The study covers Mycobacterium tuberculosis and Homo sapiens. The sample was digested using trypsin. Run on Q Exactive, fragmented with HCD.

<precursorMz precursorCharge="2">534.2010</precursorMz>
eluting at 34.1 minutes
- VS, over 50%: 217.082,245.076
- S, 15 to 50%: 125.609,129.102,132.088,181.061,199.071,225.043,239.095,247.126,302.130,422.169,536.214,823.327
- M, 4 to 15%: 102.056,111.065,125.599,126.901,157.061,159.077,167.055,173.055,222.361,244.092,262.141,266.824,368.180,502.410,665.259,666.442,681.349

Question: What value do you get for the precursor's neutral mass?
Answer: 1066.387 Da, found by subtracting 1.00728 from the m/z and multiplying the difference by 2.

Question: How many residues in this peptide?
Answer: Peptide length = 9 residues.

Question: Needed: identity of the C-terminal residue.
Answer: K, that is, lysine.

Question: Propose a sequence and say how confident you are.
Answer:
1) DESAENC[+57.0215]DK [0.99]

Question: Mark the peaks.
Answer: 102.056 imm. E | 129.102 y1-H2O | 217.082 a2 | 245.076 b2 | 262.141 y2 | 422.169 y3 | 536.214 y4 | 665.259 y5 | 823.327 y7

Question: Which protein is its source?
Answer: Albumin (ALB, P02768, Homo sapiens), residues 80 to 88.

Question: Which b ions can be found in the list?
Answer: b2.